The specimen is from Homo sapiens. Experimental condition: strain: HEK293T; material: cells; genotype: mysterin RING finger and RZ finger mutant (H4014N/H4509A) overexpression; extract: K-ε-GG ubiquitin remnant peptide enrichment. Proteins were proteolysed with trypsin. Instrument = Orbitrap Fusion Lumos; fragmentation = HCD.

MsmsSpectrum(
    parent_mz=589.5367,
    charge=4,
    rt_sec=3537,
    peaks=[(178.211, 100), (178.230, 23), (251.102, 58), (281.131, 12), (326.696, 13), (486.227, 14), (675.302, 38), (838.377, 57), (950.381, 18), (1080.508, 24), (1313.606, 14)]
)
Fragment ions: 281.131 -> y(5)++, 675.302 -> y(6), 838.377 -> y(7), 1080.508 -> y(8), 950.381 -> b(8), 251.102 -> a(2), 486.227 -> internal QDNK
Potential peptides: {"DYQDNKADVILK(gg)YNADEAR": 0.90}
Modified residues: a diglycine remnant of ubiquitin on K12
Formula: C100H155N29O37
Precursor error: +1.6 ppm
Backbone bonds with an ion: 5 of 18
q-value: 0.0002